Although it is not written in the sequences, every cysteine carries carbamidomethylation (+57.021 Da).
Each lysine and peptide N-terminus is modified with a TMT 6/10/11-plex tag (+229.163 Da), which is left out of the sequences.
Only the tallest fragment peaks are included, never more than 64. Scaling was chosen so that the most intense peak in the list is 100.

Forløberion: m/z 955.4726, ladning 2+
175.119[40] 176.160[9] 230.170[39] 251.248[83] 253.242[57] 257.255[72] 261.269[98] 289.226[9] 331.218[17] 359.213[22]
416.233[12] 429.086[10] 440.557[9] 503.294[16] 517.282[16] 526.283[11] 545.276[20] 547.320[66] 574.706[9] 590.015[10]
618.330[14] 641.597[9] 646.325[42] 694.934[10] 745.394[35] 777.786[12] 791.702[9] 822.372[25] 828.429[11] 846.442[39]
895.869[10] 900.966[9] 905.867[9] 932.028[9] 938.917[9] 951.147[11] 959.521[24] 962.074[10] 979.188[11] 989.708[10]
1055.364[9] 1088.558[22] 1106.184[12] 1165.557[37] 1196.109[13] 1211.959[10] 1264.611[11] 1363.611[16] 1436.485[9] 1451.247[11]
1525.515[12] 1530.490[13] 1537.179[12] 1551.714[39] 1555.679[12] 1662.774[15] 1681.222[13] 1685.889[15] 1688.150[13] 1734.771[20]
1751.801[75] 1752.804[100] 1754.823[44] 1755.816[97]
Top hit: EGETVTIECDTTGIR (99%)
Modified residues: only the fixed ones; Chemical formula: C75[13C]4H133N20[15N]O31S; Calculated monoisotopic mass: 1908.9302 Da; Share of listed intensity explained: 35%; Bonds covered: 10 of 14; Order not shown by the fragments: C9-D10, T11-I14
Annotation: 175.12 (y1), 230.17 (whole tag), 331.22 (a1), 359.21 (b1), 416.23 (b2), 517.28 (a3), 545.28 (b3), 547.32 (y5), 618.33 (a4), 646.33 (b4), 745.39 (b5), 822.37 (y7), 828.43 (b6-H2O), 846.44 (b6), 959.52 (b7), 1088.56 (b8), 1165.56 (y10), 1264.61 (y11), 1363.61 (b10), 1551.71 (y14)

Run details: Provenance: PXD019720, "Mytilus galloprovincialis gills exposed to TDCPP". The biological material was derived from Mytilus galloprovincialis. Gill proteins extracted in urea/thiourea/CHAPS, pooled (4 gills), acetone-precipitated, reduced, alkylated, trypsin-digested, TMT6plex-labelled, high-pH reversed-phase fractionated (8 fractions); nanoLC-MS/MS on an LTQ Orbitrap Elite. Recorded for this sample: run type: fraction series; material: gills; mixed conditions: control, solvent control (acetone) and TDCPP 10 µg/L at 7 and 28 days; extract: high pH reversed-phase peptide fraction; fraction: fraction 1. The proteins were cleaved with trypsin. Spectra from LTQ Orbitrap Elite.